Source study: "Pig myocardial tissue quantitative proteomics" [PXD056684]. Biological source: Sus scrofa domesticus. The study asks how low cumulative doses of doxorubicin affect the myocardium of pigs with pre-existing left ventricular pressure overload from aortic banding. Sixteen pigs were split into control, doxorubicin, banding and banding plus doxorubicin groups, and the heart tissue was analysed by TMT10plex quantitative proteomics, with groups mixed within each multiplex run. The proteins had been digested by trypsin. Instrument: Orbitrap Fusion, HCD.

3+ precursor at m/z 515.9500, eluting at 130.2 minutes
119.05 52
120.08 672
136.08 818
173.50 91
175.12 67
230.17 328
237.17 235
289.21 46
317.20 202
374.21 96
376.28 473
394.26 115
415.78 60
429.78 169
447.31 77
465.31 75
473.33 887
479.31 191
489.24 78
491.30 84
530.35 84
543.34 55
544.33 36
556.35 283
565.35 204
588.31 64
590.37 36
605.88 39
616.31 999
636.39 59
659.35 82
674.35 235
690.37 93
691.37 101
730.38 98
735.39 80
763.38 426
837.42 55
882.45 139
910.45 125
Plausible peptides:
- (tmt)-SPSDFFYPK(tmt) (prob. 0.99)
Modified residues: a TMT 6/10/11-plex tag on the N-terminus and a TMT 6/10/11-plex tag on K9; Molecular formula: C69[13C]8H110N12[15N]2O19; Monoisotopic mass: 1544.8281 Da; Cleavages seen: 6 of 8; Neutral mass: 1544.828 Da; Residues whose order the peaks leave open: P2-D4
Peak annotations: 120.08 -> immonium F, 136.08 -> immonium Y, 230.17 -> whole tag, 237.17 -> y2^2, 289.21 -> a1, 317.20 -> b1, 376.28 -> y1, 473.33 -> y2, 616.31 -> b4, 636.39 -> y3, 735.39 -> a5, 763.38 -> b5, 882.45 -> a6, 910.45 -> b6